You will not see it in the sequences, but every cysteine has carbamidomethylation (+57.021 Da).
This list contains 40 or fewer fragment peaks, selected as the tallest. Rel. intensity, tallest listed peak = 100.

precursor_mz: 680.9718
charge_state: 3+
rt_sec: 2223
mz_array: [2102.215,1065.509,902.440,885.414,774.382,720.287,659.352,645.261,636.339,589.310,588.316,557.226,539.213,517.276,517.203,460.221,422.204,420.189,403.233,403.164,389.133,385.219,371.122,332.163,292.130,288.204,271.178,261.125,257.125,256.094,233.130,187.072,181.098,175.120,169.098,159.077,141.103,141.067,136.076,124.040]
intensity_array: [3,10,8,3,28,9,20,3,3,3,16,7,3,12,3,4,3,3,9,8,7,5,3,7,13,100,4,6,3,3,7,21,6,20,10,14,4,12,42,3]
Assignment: GESDPAYQQYQDAANN[Deamidated]LR
Assignment confidence: confident
PTMs: deamidation on N16
Formula: C85H125N25O34
Calculated monoisotopic mass: 2039.8821 Da
Mass error: +5.6 ppm
Intensity explained: 86%
Cleavages seen: 13 of 17
Protein's organism: Homo sapiens
Residues the ladder does not order: G1-E2, S3-D4, P5-A6
Annotation: [(175.12, "y1"), (288.20, "y2"), (403.23, "y3"), (517.28, "y4"), (588.32, "y5"), (659.35, "y6"), (774.38, "y7"), (902.44, "y8"), (1065.51, "y9"), (187.07, "b2"), (389.13, "b4"), (557.23, "b6"), (720.29, "b7"), (271.18, "y2-NH3"), (885.41, "y8-NH3"), (256.09, "b3-H2O"), (371.12, "b4-H2O"), (539.21, "b6-H2O"), (159.08, "a2"), (141.10, "int(PA-CO)"), (169.10, "int(PA)"), (257.13, "int(QQ)"), (292.13, "int(YQ)"), (332.16, "int(PAY)"), (420.19, "int(YQQ)"), (460.22, "int(PAYQ)"), (136.08, "immonium Y")]

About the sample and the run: Organism: Homo sapiens. Proteolysis: trypsin. Fragmentation by HCD.